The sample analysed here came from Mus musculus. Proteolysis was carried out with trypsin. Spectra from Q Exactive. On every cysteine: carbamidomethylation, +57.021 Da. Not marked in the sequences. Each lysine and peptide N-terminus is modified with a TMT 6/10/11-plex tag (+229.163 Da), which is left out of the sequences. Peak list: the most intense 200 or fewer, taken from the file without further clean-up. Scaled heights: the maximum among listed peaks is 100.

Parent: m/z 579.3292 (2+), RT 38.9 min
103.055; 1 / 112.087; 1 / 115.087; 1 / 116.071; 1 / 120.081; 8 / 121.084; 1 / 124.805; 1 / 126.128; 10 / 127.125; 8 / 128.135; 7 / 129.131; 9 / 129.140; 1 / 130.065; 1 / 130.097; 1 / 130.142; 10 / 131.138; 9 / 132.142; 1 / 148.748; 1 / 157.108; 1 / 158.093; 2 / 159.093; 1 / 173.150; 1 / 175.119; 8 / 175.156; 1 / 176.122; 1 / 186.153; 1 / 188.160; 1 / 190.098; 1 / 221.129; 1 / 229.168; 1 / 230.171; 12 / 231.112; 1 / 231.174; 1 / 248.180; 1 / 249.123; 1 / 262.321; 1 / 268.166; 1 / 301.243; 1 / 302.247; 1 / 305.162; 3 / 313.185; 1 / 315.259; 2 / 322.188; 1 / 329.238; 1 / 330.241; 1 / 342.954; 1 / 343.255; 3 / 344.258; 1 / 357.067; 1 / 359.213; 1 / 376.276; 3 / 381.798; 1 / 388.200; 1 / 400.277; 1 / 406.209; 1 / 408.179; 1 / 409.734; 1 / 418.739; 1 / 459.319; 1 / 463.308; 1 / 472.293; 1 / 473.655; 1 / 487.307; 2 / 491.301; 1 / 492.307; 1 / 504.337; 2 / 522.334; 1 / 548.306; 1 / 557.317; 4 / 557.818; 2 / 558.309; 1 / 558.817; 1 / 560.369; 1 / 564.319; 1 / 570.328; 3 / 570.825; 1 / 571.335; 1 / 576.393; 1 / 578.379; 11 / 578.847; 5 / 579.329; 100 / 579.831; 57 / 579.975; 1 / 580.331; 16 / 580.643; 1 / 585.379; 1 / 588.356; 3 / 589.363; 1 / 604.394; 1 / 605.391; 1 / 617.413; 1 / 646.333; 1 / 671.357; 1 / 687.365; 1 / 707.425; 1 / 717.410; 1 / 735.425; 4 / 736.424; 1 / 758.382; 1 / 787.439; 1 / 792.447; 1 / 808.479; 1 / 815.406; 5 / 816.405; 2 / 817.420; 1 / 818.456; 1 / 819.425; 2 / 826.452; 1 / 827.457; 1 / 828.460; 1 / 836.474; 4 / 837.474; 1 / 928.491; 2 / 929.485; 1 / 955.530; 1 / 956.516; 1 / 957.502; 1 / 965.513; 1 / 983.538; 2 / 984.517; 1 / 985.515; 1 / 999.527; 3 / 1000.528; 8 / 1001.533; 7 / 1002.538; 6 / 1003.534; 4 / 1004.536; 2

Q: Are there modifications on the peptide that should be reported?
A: No, none to report.

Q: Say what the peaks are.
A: 112.09 immonium R-NH3; 120.08 immonium F; 121.08 immonium F isotope; 126.13 reporter; 127.13 reporter; 128.14 reporter; 129.13 reporter; 129.14 reporter; 130.14 reporter; 131.14 reporter; 132.14 reporter isotope; 157.11 y1-H2O; 158.09 y1-NH3; 175.12 y1; 176.12 y1 isotope; 221.13 int. TF-CO; 230.17 tag ion; 231.11 int. TF-H2O; 231.17 tag ion isotope; 249.12 int. TF; 305.16 y2-NH3; 315.26 a1; 322.19 y2; 343.26 b1; 344.26 b1 isotope; 400.28 b2; 406.21 y3-NH3; 487.31 b3; 570.33 precursor-H2O 2+; 570.83 precursor-H2O 2+ isotope; 579.33 precursor 2+; 579.83 precursor 2+ isotope; 580.33 precursor 2+ 2nd isotope; 588.36 b4; 589.36 b4 isotope; 671.36 y5; 707.43 a5; 717.41 b5-H2O; 735.43 b5; 736.42 b5 isotope; 758.38 y6; 808.48 a6; 815.41 y7; 816.41 y7 isotope; 818.46 b6-H2O; 836.47 b6; 837.47 b6 isotope; 983.54 b7

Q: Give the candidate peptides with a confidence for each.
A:
1. LGSTFTFR (99%)

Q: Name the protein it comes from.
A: Kinesin-like protein KIF1A (Kif1a, P33173), residues 995 to 1002.

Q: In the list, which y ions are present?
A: y1, y2, y5, y6 and y7.